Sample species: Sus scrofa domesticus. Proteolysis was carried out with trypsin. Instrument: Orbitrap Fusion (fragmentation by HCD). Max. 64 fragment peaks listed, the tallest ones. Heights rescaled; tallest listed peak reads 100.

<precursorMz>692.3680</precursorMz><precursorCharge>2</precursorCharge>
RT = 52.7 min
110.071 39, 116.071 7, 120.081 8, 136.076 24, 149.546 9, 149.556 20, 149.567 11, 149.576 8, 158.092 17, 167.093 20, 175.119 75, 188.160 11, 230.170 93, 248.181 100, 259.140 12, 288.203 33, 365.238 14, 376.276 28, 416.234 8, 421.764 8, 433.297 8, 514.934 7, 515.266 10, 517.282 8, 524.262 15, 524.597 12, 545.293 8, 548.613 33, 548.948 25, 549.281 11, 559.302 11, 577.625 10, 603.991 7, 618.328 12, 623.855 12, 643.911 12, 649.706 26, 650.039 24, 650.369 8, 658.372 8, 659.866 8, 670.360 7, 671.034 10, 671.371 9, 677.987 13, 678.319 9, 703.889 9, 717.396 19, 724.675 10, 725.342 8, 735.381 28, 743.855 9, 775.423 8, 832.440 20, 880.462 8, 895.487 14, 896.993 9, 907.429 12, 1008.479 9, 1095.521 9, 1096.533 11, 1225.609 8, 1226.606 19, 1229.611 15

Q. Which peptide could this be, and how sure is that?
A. (tmt)-GTETVYSEIR [confident, 99%]

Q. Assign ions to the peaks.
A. 175.119 is y_1+; 288.203 is y_2+; 549.281 is y_9++; 517.282 is b_3+; 618.328 is b_4+; 717.396 is b_5+; 880.462 is b_6+; 1096.533 is b_8+; 158.092 is y_1-NH3+; 136.076 is Y immonium; 230.170 is whole tag

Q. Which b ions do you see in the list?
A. b3, b4, b5, b6 and b8.

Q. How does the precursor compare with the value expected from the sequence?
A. Using the theoretical m/z of 692.3695, one obtains an error of -2.2 ppm.

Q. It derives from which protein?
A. Platelet endothelial cell adhesion molecule (PECAM1, Q95242), residues 710 to 719.